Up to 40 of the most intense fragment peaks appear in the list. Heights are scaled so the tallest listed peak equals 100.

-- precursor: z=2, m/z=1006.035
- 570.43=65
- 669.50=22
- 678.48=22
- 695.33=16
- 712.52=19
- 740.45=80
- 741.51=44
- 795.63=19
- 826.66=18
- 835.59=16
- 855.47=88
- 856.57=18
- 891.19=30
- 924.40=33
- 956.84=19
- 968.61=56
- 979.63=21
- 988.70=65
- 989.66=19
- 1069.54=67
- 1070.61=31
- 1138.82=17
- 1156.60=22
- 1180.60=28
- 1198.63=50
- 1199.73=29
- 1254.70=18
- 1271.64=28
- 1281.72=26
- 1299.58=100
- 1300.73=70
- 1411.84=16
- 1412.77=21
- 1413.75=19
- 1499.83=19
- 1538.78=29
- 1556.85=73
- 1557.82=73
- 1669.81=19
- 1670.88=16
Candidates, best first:
1) VNQIGSLTETLDAVNTAHK 99%
PTMs: none | Chemical formula: C85H143N25O31 | Calculated monoisotopic mass: 2010.0382 Da | Explained intensity: 83% | Cleavages seen: 13 of 18 | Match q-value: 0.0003 | Protein: Enolase (eno, B5ZNA1) | Stretches of unproven order: N2-Q3, N15-K19
Fragment matches: 570.43: y5 | 669.50: y6 | 740.45: y7 | 855.47: y8 | 968.61: y9 | 1069.54: y10 | 1198.63: y11 | 1299.58: y12 | 1412.77: y13 | 1499.83: y14 | 1556.85: y15 | 1669.81: y16 | 835.59: y16^2 | 956.84: y18^2 | 712.52: b7 | 1156.60: b11 | 1271.64: b12 | 1180.60: y11-H2O | 1281.72: y12-H2O | 826.66: y16-H2O^2 | 695.33: b7-NH3 | 1254.70: b12-NH3 | 1538.78: b15-NH3 or y15-H2O | 741.51: y7 13C | 856.57: y8 13C | 1070.61: y10 13C | 1199.73: y11 13C | 1300.73: y12 13C | 1413.75: y13 13C | 1557.82: y15 13C | 1670.88: y16 13C

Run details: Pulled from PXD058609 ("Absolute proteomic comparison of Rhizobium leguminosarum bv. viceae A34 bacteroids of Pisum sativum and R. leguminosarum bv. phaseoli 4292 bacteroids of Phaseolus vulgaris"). Sample details: material: root nodule bacteroids. Cleaved with trypsin. Instrument: LTQ Orbitrap (fragmentation by CID). MS2 resolution: low (0.5 m/z tolerance).